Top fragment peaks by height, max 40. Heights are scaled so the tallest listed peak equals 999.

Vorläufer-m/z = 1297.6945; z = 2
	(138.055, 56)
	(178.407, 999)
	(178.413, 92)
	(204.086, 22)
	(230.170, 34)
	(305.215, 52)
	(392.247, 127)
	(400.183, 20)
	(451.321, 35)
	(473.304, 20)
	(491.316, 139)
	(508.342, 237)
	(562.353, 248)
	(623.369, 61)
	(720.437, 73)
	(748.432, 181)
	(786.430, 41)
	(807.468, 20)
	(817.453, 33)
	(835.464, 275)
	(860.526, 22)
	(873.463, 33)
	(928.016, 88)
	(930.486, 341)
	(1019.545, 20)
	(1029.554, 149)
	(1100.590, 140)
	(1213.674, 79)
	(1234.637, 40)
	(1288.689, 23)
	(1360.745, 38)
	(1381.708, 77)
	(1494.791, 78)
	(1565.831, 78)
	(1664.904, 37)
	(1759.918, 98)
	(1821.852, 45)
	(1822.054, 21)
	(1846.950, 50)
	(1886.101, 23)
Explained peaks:
mz,ion
451.321,y1+ +K(tmtpro)
508.342,y2+ +G
623.369,y3+ +D
786.430,y4+ +Y
873.463,y5+ +S
930.486,y6+ +G
1029.554,y7+ +V
1100.590,y8+ +A
1213.674,y9+ +L
1360.745,y10+ +F
1759.918,y14+
1846.950,y15+ +S
392.247,b1+ +(tmtpro)-S
491.316,b2+ +V
562.353,b3+ +A
748.432,b4+ +W
835.464,b5+ +S
1019.545,b7+ +PS
1234.637,b9+ +SQ
1381.708,b10+ +F
1494.791,b11+ +L
1565.831,b12+ +A
1664.904,b13+ +V
473.304,b2-H2O+
817.453,b5-H2O+
720.437,a4+
807.468,a5+
1288.689,precursor-H2O++
400.183,int PSSQ
305.215,whole tag
Potential peptides:
- (tmtpro)-SVAWSPSSQFLAVGSYDGK(tmtpro), probability 99%
Mods: a TMTpro tag on the N-terminus and a TMTpro tag on K19
Calculated monoisotopic mass: 2593.3673 Da
Error: +2.7 ppm
Measured neutral mass: 2593.374 Da
Residues whose order the peaks leave open: P6-S7, S8-Q9

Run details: The biological material was derived from Homo sapiens. Experimental condition: strain: HCT116; material: cell lysate; extract: soluble fraction after 48-58 °C heat gradient; multiplexed treatments: water control, O-acetyl-ADP-ribose, ADP-ribose, nicotinamide, NAD, AMP (1 mM each). Digestion enzyme: trypsin. Run on Orbitrap Fusion Lumos, fragmented with HCD.